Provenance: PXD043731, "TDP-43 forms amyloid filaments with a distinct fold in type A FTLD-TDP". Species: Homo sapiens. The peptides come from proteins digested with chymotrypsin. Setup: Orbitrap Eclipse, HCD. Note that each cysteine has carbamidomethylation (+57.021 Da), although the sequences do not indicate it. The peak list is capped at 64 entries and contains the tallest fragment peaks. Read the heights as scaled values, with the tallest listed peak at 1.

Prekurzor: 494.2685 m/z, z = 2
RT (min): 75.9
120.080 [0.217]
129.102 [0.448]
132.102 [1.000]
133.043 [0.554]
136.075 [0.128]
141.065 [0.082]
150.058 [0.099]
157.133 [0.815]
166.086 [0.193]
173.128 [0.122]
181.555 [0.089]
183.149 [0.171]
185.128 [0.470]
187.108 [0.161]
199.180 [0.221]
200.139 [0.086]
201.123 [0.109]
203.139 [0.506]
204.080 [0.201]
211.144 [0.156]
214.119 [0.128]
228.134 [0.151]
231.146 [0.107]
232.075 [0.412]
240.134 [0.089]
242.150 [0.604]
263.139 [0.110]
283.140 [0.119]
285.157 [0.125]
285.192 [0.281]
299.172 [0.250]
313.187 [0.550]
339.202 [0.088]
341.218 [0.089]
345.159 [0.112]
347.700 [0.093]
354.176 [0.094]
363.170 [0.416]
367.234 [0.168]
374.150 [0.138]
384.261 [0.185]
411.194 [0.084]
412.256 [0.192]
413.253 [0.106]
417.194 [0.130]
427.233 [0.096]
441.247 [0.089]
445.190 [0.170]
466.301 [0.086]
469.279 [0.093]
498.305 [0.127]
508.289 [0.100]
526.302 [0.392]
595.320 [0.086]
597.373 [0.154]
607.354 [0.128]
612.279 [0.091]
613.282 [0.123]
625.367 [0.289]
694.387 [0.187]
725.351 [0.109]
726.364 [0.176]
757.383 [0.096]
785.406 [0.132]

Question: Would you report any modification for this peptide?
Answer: No, none to report.

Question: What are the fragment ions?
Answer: 132.10 is y1; 203.14 is y2; 363.17 is y3; 185.13 is b2; 242.15 is b3; 313.19 is b4; 412.26 is b5; 469.28 is b6; 526.30 is b7; 625.37 is b8; 785.41 is b9; 345.16 is y3-H2O; 508.29 is b7-H2O; 607.35 is b8-H2O; 157.13 is a2; 285.19 is a4; 384.26 is a5; 498.31 is a7; 597.37 is a8; 204.08 is int(CA-CO); 214.12 is int(VGG); 228.13 is int(GAV); 232.08 is int(CA); 285.16 is int(GAVG); 341.22 is int(LGAV); 374.15 is int(GGVC); 133.04 is immonium C(cam)

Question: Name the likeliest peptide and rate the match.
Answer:
1. ALGAVGGVCAL, firm